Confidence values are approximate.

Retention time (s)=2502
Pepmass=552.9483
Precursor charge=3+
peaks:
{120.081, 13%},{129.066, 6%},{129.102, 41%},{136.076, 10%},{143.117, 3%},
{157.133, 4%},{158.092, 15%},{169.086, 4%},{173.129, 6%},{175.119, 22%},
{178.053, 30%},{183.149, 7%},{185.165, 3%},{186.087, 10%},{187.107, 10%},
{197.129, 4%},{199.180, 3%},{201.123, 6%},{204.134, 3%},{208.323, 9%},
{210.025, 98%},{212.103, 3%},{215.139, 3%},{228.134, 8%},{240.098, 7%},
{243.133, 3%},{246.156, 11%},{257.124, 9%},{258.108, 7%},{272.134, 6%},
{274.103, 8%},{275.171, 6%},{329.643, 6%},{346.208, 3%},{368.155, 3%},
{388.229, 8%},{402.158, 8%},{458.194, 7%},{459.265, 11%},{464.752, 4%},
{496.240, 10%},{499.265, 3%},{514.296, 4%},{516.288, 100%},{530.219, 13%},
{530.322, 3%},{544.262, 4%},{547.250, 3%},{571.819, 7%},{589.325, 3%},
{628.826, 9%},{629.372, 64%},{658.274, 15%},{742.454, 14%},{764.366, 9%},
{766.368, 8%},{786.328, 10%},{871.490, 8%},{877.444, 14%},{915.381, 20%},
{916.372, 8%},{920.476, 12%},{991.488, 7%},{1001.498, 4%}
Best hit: [Carbamidomethyl]-SEQQQQEILGAVNR
Confidence: uncertain, 60%
Alternative assignments: SE[Carbamidomethyl]QQQQEILGAVNR, outside chance, 15%
Localization is not certain.
Measured neutral mass: 1655.823 Da
What each peak is, assuming the first: 516.288: y5 | 629.372: y6 | 175.119: y1 | 915.381: b7 | 158.092: y1-17 | 658.274: b5 | 742.454: y7 | 530.219: b4 | 459.265: y4 | 786.328: b6 | 257.124: QQ internal | 228.134: GAV internal | 871.490: y8 | 274.103: b2 | 402.158: b3 | 388.229: y3 | 240.098: EQ-18 internal | 258.108: EQ internal | 129.066: GA internal | 272.134: y2-17 | 215.139: EI-28 internal | 499.265: y5-17 | 243.133: EI internal

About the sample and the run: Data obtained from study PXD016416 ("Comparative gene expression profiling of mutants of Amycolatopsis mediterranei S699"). Species: Amycolatopsis mediterranei S699. Experimental condition: material: cells. Enzyme: trypsin. The instrument in this experiment was Q Exactive.